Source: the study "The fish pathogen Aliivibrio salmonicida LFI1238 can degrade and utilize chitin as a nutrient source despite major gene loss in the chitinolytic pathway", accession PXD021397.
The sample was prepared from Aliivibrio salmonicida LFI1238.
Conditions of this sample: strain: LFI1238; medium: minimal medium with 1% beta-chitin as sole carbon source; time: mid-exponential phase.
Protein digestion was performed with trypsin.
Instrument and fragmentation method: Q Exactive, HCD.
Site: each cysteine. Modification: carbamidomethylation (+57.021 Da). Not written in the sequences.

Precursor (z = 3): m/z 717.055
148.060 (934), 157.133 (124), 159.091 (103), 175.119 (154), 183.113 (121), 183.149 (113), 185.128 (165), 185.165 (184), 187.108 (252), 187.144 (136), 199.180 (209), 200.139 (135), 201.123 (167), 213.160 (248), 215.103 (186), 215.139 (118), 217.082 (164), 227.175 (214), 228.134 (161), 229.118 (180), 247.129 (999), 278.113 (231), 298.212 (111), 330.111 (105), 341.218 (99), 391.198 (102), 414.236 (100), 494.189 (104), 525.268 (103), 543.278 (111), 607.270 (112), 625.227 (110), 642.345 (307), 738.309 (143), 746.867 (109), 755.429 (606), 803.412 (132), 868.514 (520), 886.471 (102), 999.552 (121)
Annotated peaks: {"148.06": "y1", "247.13": "y2", "229.12": "b2", "414.24": "b4", "543.28": "b5", "642.35": "b6", "755.43": "b7", "868.51": "b8", "999.55": "b9", "746.87": "b13(2+)", "803.41": "b14(2+)", "525.27": "b5-18", "886.47": "b16-18(2+)", "201.12": "a2", "157.13": "int. LA-28", "185.13": "int. LA", "185.17": "int. VL-28", "199.18": "int. LI-28", "200.14": "int. NI-28", "213.16": "int. VL", "217.08": "int. SE", "227.18": "int. LI", "228.13": "int. NI", "278.11": "int. YN", "298.21": "int. ILA", "341.22": "int. NIL", "391.20": "int. YNI", "494.19": "int. SEYN"}
Match: IDGKEVLIMSEYNILAIVE
Confidence in the match: 0.99
Modified residues: none
Calculated mass: 2148.1388 Da
Backbone bonds with an ion: 11 of 18
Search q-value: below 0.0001
Taxon: Aliivibrio salmonicida